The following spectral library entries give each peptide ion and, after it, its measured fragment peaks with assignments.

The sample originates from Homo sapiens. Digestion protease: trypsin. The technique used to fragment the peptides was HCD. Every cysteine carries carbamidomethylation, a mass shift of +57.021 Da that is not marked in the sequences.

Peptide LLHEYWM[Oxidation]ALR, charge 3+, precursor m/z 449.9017
110.072 26% = imm. H
120.081 21%
122.082 9%
130.066 46%
132.081 6%
136.076 14% = imm. Y
157.134 6%
158.093 6% = y1-NH3
159.092 61% = imm. W
170.060 12%
175.119 37% = y1
187.087 10%
199.181 18% = a2
215.140 7%
221.642 10%
234.124 5%
239.114 6% = internal-HE-CO
249.099 5% = internal-HE-H2O
251.151 21% = internal-LH
253.098 6%
267.109 22% = internal-HE
271.176 6% = y2-NH3
276.168 5%
288.204 23% = y2
294.632 9%
314.677 9%
353.179 27%
359.241 100% = y3
363.199 10%
364.235 17% = b3
369.225 6%
380.194 9% = internal-LHE
390.874 5%
391.208 6%
398.220 5%
407.717 19%
412.163 7% = internal-HEY-H2O
415.255 11%
421.713 8% = b6^2
425.251 5%
428.568 9% = parent-CH4SO^3
430.172 9% = internal-HEY
442.279 62% = y4-CH4SO
451.730 5%
464.739 7%
465.283 8% = a4
493.279 21% = b4
506.277 52% = y4
529.266 26% = y8-CH4SO^2
543.254 7% = internal-LHEY
561.265 6% = y8^2
563.332 5%
564.332 5%
628.353 18%
656.342 25% = b5
658.210 13%
693.389 6%
787.252 22%
791.421 15% = y6-CH4SO
842.422 16% = b6
855.421 5% = y6
860.395 5%
920.466 15% = y7-CH4SO
984.465 7% = y7
Estimated confidence: very high

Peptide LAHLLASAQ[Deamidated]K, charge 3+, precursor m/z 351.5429
181.109 4%
185.165 43%
192.076 5%
199.180 18%
201.124 5%
209.103 18% = y4-NH3^2
213.159 13%
223.155 14%
227.176 6%
234.145 6%
240.134 6%
251.150 17%
258.145 11% = y2-H2O
260.684 17%
273.926 14%
276.155 10% = y2
285.135 4%
288.203 4%
291.936 4%
313.509 5%
315.172 7%
322.187 41% = b3
329.190 4%
338.183 4%
347.192 9% = y3
359.266 19%
363.226 5%
371.714 6%
375.236 4%
387.201 5%
390.249 5%
399.234 4%
401.232 4%
407.278 6% = a4
427.746 11%
428.253 10%
431.221 4%
434.225 24% = y4
434.751 7% = y8^2
435.277 12% = b4
451.268 19%
456.251 4%
459.212 8%
470.256 7%
470.768 7%
474.302 4%
475.288 20%
476.788 4%
477.279 11%
482.217 10%
487.250 4% = y5-H2O
488.308 100%
488.761 4%
505.261 14% = y5
548.357 7% = b5
563.298 4%
564.352 25%
569.380 7%
587.378 16%
588.374 24%
618.347 8% = y6
629.337 19%
731.430 14% = y7
742.423 4%
Estimated confidence: very high

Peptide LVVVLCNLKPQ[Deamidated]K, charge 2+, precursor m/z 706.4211
183.149 3%
185.129 2%
185.165 71% = a2
187.143 2%
199.108 4% = internal-PQ[Deamidated]-CO
199.144 15% = internal-VV
199.181 3%
201.123 3%
210.080 4%
213.087 3%
213.160 100% = b2
227.102 6% = internal-PQ[Deamidated]
246.181 3%
258.145 3% = y2-H2O
267.206 6%
273.122 3%
274.121 4% = internal-LC
275.080 5% = internal-CN
276.154 5% = y2
276.724 3%
278.684 3%
298.212 5% = internal-VVV
312.228 77% = b3
326.243 4%
328.119 3%
355.201 4%
363.698 5%
373.208 77% = y3
383.302 6% = a4
388.164 27% = internal-LCN
411.297 26% = b4
420.240 3%
425.312 13%
432.260 4%
455.758 16%
473.256 6%
491.272 5%
501.258 13%
501.290 15%
524.380 4% = b5
550.810 23% = y9^2
573.829 6%
583.291 4%
600.348 47% = y10^2
614.383 5% = y5
649.878 14% = y11^2
651.498 3%
671.833 5%
699.383 15%
711.388 5%
728.422 15%
762.389 4%
871.440 7% = y7-NH3
888.460 73% = y7
910.519 4%
911.532 16% = b8
946.497 4%
981.542 26%
984.516 5% = y8-NH3
1001.544 90% = y8
1100.608 80% = y9
1101.597 22%
1167.630 14%
1199.681 67% = y10
Estimated confidence: very high